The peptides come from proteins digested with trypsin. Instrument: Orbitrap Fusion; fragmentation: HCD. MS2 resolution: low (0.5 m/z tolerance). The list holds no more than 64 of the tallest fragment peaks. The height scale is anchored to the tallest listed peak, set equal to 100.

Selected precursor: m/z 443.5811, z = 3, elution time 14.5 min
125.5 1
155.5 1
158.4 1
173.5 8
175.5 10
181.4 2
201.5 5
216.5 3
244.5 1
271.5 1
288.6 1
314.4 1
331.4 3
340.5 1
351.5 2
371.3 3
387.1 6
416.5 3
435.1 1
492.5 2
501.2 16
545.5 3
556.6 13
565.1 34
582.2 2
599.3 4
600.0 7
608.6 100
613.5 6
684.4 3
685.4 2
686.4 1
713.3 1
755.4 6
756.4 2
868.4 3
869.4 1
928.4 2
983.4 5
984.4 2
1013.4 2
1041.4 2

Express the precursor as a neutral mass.
Neutral mass = 3 × (m/z − 1.00728) = 1327.721 Da.

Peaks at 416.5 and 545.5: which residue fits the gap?
The gap comes to 129.0. The residue that fits is glutamate (E), residue mass 129.0.

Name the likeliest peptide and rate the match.
LSQDLAREQIR (confidence 99%)

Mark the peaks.
| m/z | ion |
|---|---|
| 608.6 | y10^2 |
| 565.1 | y9^2 |
| 501.2 | y8^2 |
| 175.5 | y1 |
| 173.5 | a2 |
| 387.1 | y6^2 |
| 201.5 | b2 |
| 545.5 | y4 |
| 416.5 | y3 |

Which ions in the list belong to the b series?
b2.